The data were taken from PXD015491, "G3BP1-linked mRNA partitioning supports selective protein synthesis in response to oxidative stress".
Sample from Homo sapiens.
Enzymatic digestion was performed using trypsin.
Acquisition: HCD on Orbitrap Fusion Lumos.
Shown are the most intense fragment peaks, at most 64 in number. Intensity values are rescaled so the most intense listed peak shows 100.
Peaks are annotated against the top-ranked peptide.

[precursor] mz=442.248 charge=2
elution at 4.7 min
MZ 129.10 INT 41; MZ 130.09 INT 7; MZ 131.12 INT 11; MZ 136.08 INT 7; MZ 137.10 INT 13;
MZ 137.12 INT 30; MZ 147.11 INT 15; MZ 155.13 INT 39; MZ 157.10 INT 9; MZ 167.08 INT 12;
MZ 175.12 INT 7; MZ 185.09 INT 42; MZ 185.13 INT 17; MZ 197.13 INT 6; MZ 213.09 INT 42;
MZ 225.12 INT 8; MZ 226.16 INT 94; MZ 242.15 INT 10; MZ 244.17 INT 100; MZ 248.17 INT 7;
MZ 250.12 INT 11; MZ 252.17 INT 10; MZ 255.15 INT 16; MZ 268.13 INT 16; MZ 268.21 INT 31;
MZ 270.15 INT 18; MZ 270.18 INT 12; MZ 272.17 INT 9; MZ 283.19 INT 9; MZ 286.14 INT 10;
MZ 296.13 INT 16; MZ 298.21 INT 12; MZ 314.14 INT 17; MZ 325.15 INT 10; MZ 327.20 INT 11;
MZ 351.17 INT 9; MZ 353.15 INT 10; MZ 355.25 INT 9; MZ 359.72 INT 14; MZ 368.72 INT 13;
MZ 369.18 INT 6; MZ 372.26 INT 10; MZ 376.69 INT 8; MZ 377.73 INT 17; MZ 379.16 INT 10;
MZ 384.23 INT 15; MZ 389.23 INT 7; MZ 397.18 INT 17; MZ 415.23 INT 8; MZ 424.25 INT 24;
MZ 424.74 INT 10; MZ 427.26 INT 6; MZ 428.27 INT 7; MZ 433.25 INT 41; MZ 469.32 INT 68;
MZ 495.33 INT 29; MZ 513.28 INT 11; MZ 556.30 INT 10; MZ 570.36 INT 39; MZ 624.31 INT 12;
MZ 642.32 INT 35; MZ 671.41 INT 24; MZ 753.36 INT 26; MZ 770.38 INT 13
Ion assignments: 244.17 (y2), 226.16 (y2-H2O), 469.32 (y4), 185.09 (a2), 213.09 (b2), 433.25 (prec-H2O²⁺), 129.10 (y1-H2O), 570.36 (y5), 671.41 (y6), 397.18 (b4-H2O), 314.14 (b3), 296.13 (b3-H2O), 147.11 (y1), 327.20 (y6-H2O²⁺), 372.26 (y3), 286.14 (a3), 130.09 (y1-NH3)
Proposed sequence: [Delta:H(2)C(2)]-EGTTPKPK - 0.65
Measured neutral mass: 882.481 Da